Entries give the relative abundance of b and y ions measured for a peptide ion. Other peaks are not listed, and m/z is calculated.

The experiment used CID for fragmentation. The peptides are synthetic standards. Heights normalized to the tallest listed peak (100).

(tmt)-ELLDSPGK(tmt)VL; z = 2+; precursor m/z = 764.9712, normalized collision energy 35
359.213	9 b1
371.755	2 y5^2
472.297	10 b2
585.381	15 b3
588.428	2 y3
645.450	5 y4
649.890	26 b8^2
699.424	66 b9^2
700.408	100 b4
742.502	26 y5
787.440	8 b5
829.534	62 y6
941.514	1 b7
944.561	13 y7
1057.646	8 y8
1170.729	6 y9

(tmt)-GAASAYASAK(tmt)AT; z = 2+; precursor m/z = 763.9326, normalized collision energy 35
287.192	4 b1
358.229	11 b2
429.266	15 b3
516.298	17 b4
548.361	9 y3
549.803	2 y9^2
587.335	20 b5
619.398	9 y4
620.840	2 y11^2
668.885	100 b10^2
704.403	95 b11^2
706.430	20 y5
777.467	15 y6
821.435	20 b7
908.468	12 b8
940.530	20 y7
979.505	9 b9
1011.567	12 y8
1098.599	15 y9
1169.636	10 y10
1240.673	3 y11

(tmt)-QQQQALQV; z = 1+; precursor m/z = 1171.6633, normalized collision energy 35
358.229	3 b1
486.287	8 b2
614.346	15 b3
742.405	35 b4
813.442	58 b5
814.442	4 y7
926.526	90 b6
1054.584	100 b7

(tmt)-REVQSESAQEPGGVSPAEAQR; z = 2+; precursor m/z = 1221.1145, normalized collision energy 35
374.215	5 y3
386.271	2 b1
503.257	2 y4
515.314	2 b2
574.294	3 y5
614.382	3 b3
671.347	4 y6
742.441	4 b4
758.379	6 y7
792.894	1 b13^2
829.473	5 b5
885.945	1 b15^2
914.469	4 y9
958.516	17 b6
971.490	1 y10
1028.483	2 y20^2
1034.511	7 b18^2
1045.548	3 b7
1068.543	100 y11
1070.029	34 b19^2
1116.585	8 b8
1134.059	15 b20^2
1197.586	12 y12
1244.643	7 b9
1325.644	6 y13
1373.686	73 b10
1396.682	7 y14
1483.714	22 y15
1527.760	3 b12
1584.781	3 b13
1612.756	2 y16
1683.850	7 b14
1699.788	6 y17
1770.882	7 b15
1867.935	1 b16
1926.915	6 y19
1938.972	3 b17

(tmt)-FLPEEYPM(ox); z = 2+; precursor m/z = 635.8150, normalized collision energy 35
263.106	57 y2
426.169	9 y3
490.323	5 b2
555.212	3 y4
716.418	3 b4
781.307	4 y6
845.461	10 b5
1008.524	100 b6

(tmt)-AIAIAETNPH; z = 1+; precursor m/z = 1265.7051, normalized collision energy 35
414.291	6 b2
485.328	20 b3
598.413	24 b4
668.300	4 y6
669.450	24 b5
798.492	41 b6
852.421	4 y8
899.540	35 b7
965.505	2 y9
1013.583	100 b8
1110.636	17 b9

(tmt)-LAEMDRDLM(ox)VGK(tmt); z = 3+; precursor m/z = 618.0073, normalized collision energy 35
376.276	40 y1
433.297	60 y2
530.768	60 b7^2
532.366	100 y3
543.334	40 b3
587.310	20 b8^2
589.824	40 y8^2
655.344	40 y9^2
660.828	20 b9^2
755.384	40 y11^2
789.401	60 b5

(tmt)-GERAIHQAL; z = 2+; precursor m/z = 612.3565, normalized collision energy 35
287.192	2 b1
322.190	1 b4^2
331.198	3 y3
378.732	2 b5^2
416.234	9 b2
447.261	28 b6^2
468.257	10 y4
469.264	2 y8^2
511.291	90 b7^2
546.809	100 b8^2
572.335	8 b3
581.341	10 y5
643.372	4 b4
652.378	2 y6
756.457	15 b5
808.479	9 y7
893.515	21 b6
937.521	1 y8

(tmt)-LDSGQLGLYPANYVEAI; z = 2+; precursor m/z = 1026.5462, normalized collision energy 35
458.281	1 b2
545.313	3 b3
708.356	3 y6
730.393	4 b5
843.477	8 b6
876.446	67 y8
900.499	2 b7
1013.583	28 b8
1039.510	23 y9
1176.646	100 b9
1209.615	6 y11
1322.699	2 y12
1344.736	4 b11
1458.779	3 b12
1621.842	4 b13
1720.911	5 b14

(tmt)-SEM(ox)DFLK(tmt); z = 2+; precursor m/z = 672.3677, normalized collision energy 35
317.202	6 b1
376.276	27 y1
446.245	18 b2
489.360	13 y2
593.280	6 b3
636.428	100 y3
708.307	45 b4
751.455	8 y4
855.376	7 b5
898.491	7 y5
968.460	12 b6
1027.533	3 y6